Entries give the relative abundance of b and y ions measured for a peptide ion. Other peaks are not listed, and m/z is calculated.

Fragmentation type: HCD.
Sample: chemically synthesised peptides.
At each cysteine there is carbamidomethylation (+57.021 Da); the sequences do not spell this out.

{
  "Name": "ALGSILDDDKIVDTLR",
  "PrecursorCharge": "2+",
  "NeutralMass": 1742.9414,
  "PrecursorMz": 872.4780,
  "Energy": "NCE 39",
  "peak_mz": [175.119, 185.128, 242.150, 288.203, 329.182, 389.251, 442.266, 480.280, 504.278, 537.793, 571.309, 595.307, 603.346, 651.849, 708.391, 716.430, 780.417, 844.525, 959.552, 1074.579, 1189.606, 1302.690, 1415.774, 1502.806, 1559.828],
  "y": [430, 659, 240, 90, 340, 999, 40, 20, 230, 20, 20, 60, 390, 80, 20, 380, 40, 709, 400, 380, 609, 629, 80, 20, 100],
  "annotation": ["y1", "b2", "b3", "y2", "b4", "y3", "b5", "y8^2", "y4", "y9^2", "b11^2", "y10^2", "y5", "y11^2", "y12^2", "y6", "y14^2", "y7", "y8", "y9", "y10", "y11", "y12", "y13", "y14"]
}

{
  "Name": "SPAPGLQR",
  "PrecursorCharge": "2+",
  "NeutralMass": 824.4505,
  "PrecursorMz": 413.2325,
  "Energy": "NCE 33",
  "peak_mz": [175.119, 185.092, 256.129, 285.672, 303.178, 321.190, 369.716, 416.262, 473.283, 570.336, 641.373, 738.426],
  "y": [90, 430, 130, 350, 20, 10, 20, 30, 210, 999, 330, 30],
  "annotation": ["y1", "b2", "b3", "y5^2", "y2", "y6^2", "y7^2", "y3", "y4", "y5", "y6", "y7"]
}

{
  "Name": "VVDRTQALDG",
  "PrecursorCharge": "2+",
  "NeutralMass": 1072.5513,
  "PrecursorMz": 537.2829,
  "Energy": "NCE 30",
  "peak_mz": [191.066, 199.144, 304.150, 314.171, 350.193, 375.187, 385.711, 442.253, 470.272, 499.767, 571.320, 699.378, 760.395, 770.416, 875.422, 883.500, 974.490],
  "y": [599, 200, 90, 20, 130, 30, 200, 20, 40, 50, 40, 280, 30, 999, 350, 539, 100],
  "annotation": ["y2", "b2", "y3", "b3", "b6^2", "y4", "b7^2", "b8^2", "b4", "b9^2", "b5", "b6", "y7", "b7", "y8", "b8", "y9"]
}

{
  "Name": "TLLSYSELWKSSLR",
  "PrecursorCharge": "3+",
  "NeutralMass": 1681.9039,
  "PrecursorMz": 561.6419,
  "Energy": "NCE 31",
  "peak_mz": [175.119, 215.139, 288.203, 328.223, 375.235, 388.724, 445.266, 462.267, 509.788, 553.304, 590.362, 634.835, 678.351, 734.893, 776.441, 791.435, 889.525, 1018.568, 1105.600, 1268.663, 1355.695],
  "y": [50, 519, 10, 30, 40, 10, 30, 170, 40, 180, 180, 300, 759, 999, 240, 20, 110, 50, 90, 30, 10],
  "annotation": ["y1", "b2", "y2", "b3", "y3", "y6^2", "y7^2", "y4", "y8^2", "y9^2", "y5", "y10^2", "y11^2", "y12^2", "y6", "y13^2", "y7", "y8", "y9", "y10", "y11"]
}

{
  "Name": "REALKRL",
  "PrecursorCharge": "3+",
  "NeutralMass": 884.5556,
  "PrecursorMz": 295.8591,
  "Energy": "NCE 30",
  "peak_mz": [132.102, 265.195, 286.151, 288.203, 357.188, 416.298, 470.272, 529.382, 598.367, 600.419],
  "y": [20, 50, 689, 300, 879, 999, 50, 150, 20, 20],
  "annotation": ["y1", "y4^2", "b2", "y2", "b3", "y3", "b4", "y4", "b5", "y5"]
}

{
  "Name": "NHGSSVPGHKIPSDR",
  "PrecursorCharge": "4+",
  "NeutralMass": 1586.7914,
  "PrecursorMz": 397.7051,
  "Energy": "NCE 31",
  "peak_mz": [175.119, 237.619, 252.109, 290.146, 309.131, 336.186, 358.208, 377.178, 396.163, 398.219, 426.738, 437.202, 446.237, 455.249, 474.231, 483.195, 503.775, 582.263, 587.315, 715.410, 852.469, 909.490],
  "y": [260, 230, 330, 20, 100, 110, 10, 130, 110, 50, 300, 20, 10, 160, 999, 519, 669, 60, 400, 300, 20, 20],
  "annotation": ["y1", "y4^2", "b2", "y2", "b3", "y9^3", "y6^2", "y3", "b4", "y11^3", "y7^2", "b9^2", "y13^3", "y8^2", "y4", "b5", "y9^2", "b6", "y5", "y6", "y7", "y8"]
}

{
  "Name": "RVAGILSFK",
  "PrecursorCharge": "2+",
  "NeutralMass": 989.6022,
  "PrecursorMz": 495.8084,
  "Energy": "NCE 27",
  "peak_mz": [147.113, 294.181, 305.705, 349.221, 381.213, 494.297, 497.319, 610.404, 697.436, 735.440, 834.508, 844.504],
  "y": [639, 490, 40, 100, 350, 120, 340, 539, 969, 80, 120, 999],
  "annotation": ["y1", "y2", "b6^2", "b7^2", "y3", "y4", "b5", "b6", "b7", "y7", "y8", "b8"]
}

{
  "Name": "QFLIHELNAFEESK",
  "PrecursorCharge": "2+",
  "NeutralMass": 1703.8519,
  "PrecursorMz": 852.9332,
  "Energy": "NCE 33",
  "peak_mz": [147.113, 234.145, 276.134, 363.187, 389.218, 492.230, 498.269, 502.302, 533.788, 602.286, 607.322, 658.828, 710.336, 715.370, 768.404, 788.904, 824.378, 881.488, 937.463, 995.531, 1066.505, 1203.564, 1316.648, 1342.679, 1429.732, 1471.722],
  "y": [300, 919, 739, 310, 999, 260, 60, 60, 30, 589, 30, 110, 240, 140, 110, 70, 320, 50, 480, 70, 649, 989, 260, 30, 190, 40],
  "annotation": ["y1", "y2", "b2", "y3", "b3", "y4", "b8^2", "b4", "b9^2", "y10^2", "b10^2", "y11^2", "y6", "y12^2", "b6", "y13^2", "y7", "b7", "y8", "b8", "y9", "y10", "y11", "b11", "y12", "b12"]
}

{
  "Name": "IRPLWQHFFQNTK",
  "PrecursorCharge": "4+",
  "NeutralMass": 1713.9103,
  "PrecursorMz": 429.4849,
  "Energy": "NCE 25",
  "peak_mz": [147.113, 248.160, 270.192, 333.708, 362.203, 367.245, 412.537, 461.233, 466.267, 480.329, 482.582, 490.262, 525.262, 534.616, 539.801, 613.335, 618.301, 637.330, 674.844, 723.370, 784.399, 794.467, 921.458, 931.526],
  "y": [140, 140, 340, 220, 320, 160, 80, 280, 240, 999, 340, 130, 220, 969, 420, 250, 799, 300, 160, 40, 310, 50, 210, 30],
  "annotation": ["y1", "y2", "b2", "b5^2", "y3", "b3", "y9^3", "y7^2", "b7^2", "b4", "y11^3", "y4", "y8^2", "y12^3", "b8^2", "b9^2", "y9^2", "y5", "y10^2", "y11^2", "y6", "b6", "y7", "b7"]
}